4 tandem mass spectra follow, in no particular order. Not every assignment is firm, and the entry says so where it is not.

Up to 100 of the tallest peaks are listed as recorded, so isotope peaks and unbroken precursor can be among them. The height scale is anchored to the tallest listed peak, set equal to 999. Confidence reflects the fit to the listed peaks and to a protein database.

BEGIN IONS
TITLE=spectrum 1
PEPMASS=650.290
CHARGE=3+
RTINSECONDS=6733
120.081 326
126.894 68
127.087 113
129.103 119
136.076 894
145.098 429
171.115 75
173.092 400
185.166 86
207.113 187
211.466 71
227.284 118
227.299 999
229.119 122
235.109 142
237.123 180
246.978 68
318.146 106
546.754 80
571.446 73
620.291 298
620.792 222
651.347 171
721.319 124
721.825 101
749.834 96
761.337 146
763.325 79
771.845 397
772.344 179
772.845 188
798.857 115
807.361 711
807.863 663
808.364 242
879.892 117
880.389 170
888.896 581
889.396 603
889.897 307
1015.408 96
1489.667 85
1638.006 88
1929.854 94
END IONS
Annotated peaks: none
Possible peptides: unidentified

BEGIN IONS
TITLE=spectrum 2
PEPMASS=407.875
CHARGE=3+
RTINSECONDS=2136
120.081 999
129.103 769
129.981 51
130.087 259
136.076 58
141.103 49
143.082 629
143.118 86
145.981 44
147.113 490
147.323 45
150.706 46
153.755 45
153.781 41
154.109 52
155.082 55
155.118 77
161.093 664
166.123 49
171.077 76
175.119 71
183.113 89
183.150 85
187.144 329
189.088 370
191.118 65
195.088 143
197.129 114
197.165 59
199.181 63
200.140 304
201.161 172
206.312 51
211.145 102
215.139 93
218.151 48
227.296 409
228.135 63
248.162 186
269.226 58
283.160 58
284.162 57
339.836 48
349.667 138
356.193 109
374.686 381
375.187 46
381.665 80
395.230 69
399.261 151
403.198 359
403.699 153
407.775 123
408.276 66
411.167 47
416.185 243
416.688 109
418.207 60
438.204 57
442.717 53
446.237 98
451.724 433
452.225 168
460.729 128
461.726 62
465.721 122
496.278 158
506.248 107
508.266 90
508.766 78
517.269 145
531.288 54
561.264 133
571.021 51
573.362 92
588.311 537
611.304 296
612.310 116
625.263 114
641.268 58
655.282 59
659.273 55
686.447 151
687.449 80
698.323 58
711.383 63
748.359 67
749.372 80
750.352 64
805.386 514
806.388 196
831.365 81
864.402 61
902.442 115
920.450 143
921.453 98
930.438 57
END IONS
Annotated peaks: none
Possible peptides: no reliable match

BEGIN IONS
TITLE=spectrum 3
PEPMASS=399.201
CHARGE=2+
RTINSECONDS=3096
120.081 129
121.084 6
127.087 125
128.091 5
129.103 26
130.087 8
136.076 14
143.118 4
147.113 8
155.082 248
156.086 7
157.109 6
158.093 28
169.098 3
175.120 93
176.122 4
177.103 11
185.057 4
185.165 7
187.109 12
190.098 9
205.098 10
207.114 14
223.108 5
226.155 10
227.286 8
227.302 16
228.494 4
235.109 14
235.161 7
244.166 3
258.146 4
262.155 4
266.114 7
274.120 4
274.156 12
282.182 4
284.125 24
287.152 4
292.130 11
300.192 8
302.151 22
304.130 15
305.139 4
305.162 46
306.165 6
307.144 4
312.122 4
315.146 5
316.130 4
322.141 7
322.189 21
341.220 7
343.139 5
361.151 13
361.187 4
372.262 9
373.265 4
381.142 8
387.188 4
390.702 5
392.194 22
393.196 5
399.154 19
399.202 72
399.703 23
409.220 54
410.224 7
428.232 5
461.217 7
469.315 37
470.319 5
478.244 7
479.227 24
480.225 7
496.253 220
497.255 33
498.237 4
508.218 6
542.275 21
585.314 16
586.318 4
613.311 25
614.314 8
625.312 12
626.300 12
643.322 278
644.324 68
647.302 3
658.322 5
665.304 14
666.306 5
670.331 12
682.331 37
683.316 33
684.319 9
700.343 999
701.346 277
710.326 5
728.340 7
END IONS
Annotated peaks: 175.120 [y1], 322.189 [y2], 409.220 [y3], 496.253 [y4], 643.322 [y5], 700.343 [y6], 155.082 [b2], 302.151 [b3], 157.109 [y1-H2O], 158.093 [y1-NH3], 305.162 [y2-NH3], 392.194 [y3-NH3], 478.244 [y4-H2O], 479.227 [y4-NH3], 625.312 [y5-H2O], 626.300 [y5-NH3], 682.331 [y6-H2O], 683.316 [y6-NH3], 127.087 [a2], 274.156 [a3], 399.202 [precursor++], 177.103 [internal GF-CO], 205.098 [internal GF], 207.114 [internal FS-CO], 235.109 [internal FS], 274.120 [internal GFS-H2O], 292.130 [internal GFS], 304.130 [internal FSS-H2O], 322.141 [internal FSS], 120.081 [immonium F], 121.084 [immonium F isotope], 128.091 [a2 isotope], 156.086 [b2 isotope], 176.122 [y1 isotope], 306.165 [y2-NH3 isotope], 393.196 [y3-NH3 isotope], 399.703 [precursor++ isotope], 410.224 [y3 isotope], 497.255 [y4 isotope], 644.324 [y5 isotope], 684.319 [y6-NH3 isotope], 701.346 [y6 isotope]
Possible peptides: {"PGFSSFR": "good"}

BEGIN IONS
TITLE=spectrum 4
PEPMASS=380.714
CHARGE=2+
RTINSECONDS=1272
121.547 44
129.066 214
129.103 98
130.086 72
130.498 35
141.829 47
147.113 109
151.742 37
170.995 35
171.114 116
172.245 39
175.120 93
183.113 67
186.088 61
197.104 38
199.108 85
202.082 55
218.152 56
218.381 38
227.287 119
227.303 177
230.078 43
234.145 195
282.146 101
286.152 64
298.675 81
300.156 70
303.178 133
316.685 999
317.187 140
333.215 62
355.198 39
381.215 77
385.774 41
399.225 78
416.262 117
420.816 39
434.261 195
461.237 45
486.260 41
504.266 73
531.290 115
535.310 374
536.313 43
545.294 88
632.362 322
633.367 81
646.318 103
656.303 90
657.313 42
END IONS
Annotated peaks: 147.113 [y1], 234.145 [y2], 333.215 [y3], 434.261 [y4], 535.310 [y5], 632.362 [y6], 316.685 [y6++], 129.066 [b2], 129.103 [y1-H2O], 130.086 [y1-NH3], 171.114 [internal PT-CO], 199.108 [internal PT], 282.146 [internal PTT-H2O], 300.156 [internal PTT], 399.225 [internal PTTV], 486.260 [internal PTTVS], 317.187 [y6++ isotope], 536.313 [y5 isotope], 633.367 [y6 isotope]
Possible peptides: {"GAPTTVSK": "good"}

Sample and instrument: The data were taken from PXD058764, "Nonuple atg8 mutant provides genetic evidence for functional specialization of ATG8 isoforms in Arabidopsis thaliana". This one is from Arabidopsis thaliana. Sample conditions: strain: Col-0; material: seedlings, 7-day-old; extract: streptavidin pull-down of biotinylated proteins, on-bead trypsin digest. The protease here was trypsin. Mass spectrometer: Orbitrap Exploris 480. Fragmentation method: HCD.